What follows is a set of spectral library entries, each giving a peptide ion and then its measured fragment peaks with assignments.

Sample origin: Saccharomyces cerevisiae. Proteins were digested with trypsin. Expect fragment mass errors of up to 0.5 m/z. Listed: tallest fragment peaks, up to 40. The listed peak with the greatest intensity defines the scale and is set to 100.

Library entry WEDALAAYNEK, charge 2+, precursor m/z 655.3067
216.1 17
288.2 15 a_2
299.1 13 b_2-17
316.2 13 b_2
373.2 8 y_3-17
390.2 23 y_3
396.2 8
414.2 27 b_3-17
415.2 10 b_3-17 M+1
429.2 9
431.2 23 b_3
457.2 18
474.2 10 a_4
485.2 33
486.2 13
502.2 40 b_4
553.3 54 y_4
570.3 13
587.3 13 a_5
598.3 10
615.3 16 b_5
624.3 54 y_5
625.3 9 y_5 M+1
637.8 15
638.3 27
646.8 90
647.3 51
647.8 11
686.3 21 b_6
695.4 100 y_6
696.4 68
697.4 8
808.5 65 y_7
809.5 12 y_7 M+1
879.5 26 y_8
880.5 10 y_8 M+1
994.5 32 y_9
995.5 27
1123.6 11 y_10
1124.6 12
Estimated probability: 0.99

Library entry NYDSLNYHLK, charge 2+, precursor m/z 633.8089
233.1 15
250.2 83 a_2
251.2 16
251.2 20
278.2 28 b_2
359.1 12
362.2 12
376.2 13 b_3-17
393.2 23 b_3
397.3 31 y_3
461.2 12
462.2 12
480.2 18 b_4
528.3 13
560.4 27 y_4
576.8 37 y_9^2
577.3 16
581.8 41
582.3 39
582.8 12
593.3 15 b_5
615.3 12
616.8 25
617.3 18
625.3 33
625.8 35
674.4 80 y_5
675.4 31 y_5 M+1
728.4 13
730.3 17
787.5 46 y_6
788.5 16 y_6 M+1
843.4 15
874.5 67 y_7
875.5 24 y_7 M+1
938.5 23
989.5 100 y_8
990.5 54 y_8 M+1
991.5 12
1018.5 24
Estimated probability: 0.99

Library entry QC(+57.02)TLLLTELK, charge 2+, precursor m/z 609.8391
246.2 12
252.2 17
272.1 11 b_2-17
357.1 11
373.2 16 b_3-17
373.2 10
377.2 9
440.2 12
442.2 15
457.3 11
457.3 9
459.3 13
465.8 11 y_8^2
468.2 14
486.2 25 b_4-17
486.3 9
490.3 35 y_4
526.4 14
556.4 12
582.4 10
599.3 15 b_5-17
600.9 95 parent-18^2
601.4 100
601.4 10
601.9 13
603.4 84 y_5
604.4 38 y_5 M+1
616.4 10 b_5
703.4 9
711.4 16 b_6-18
716.5 40 y_6
717.5 23 y_6 M+1
759.5 9
811.5 9
829.6 39 y_7
830.6 15
931.7 9
941.5 12 b_8-18
942.5 12 b_8-17
1055.6 8 b_9-17
Estimated probability: 0.99

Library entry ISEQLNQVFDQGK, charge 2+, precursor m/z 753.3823
240.1 34
285.2 22
312.2 20 b_3-18
315.2 27 y_3-17
326.2 21
332.2 20 y_3
345.2 33
447.3 60 y_4
458.3 23 b_4
459.3 21
512.3 23
572.4 32
577.3 29 y_5-17
579.8 20 y_10-18^2
588.8 22 y_10^2
589.3 30
594.3 100 y_5
595.3 51 y_5 M+1
615.7 28
652.4 21
653.4 20
653.9 50
654.9 22
693.4 23 y_6
694.4 53
696.9 21 y_12^2
697.6 26
717.4 20
718.4 22
744.4 32 parent-18^2
744.9 97
745.9 25
761.4 22
819.1 23
821.5 34 y_7
913.8 24
935.5 20 y_8
936.5 23
1030.5 20 y_9-18
1048.6 35 y_9
Estimated probability: 0.99

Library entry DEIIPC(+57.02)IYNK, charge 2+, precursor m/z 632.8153
199.2 4
217.1 6 a_2
227.1 3 b_2-18
245.1 22 b_2
266.2 2
330.2 7 a_3
343.2 3
358.2 50 b_3
359.2 10 b_3 M+1
371.2 5
384.3 3
397.7 4 y_6^2
424.3 5 y_3
471.3 10 b_4
472.3 6
484.2 2
534.3 3
535.7 2
537.3 7 y_4
553.3 3
559.3 2
568.3 2 b_5
572.3 2
581.3 3
609.8 2
610.3 2
648.3 6
666.3 3
673.4 3
697.4 6 y_5
777.4 2 y_6-17
794.4 6
794.4 100 y_6
795.4 38 y_6 M+1
796.4 12
907.5 15 y_7
908.5 9 y_7 M+1
909.5 3
1020.6 4 y_8
1021.6 3 y_8 M+1
Estimated probability: 0.99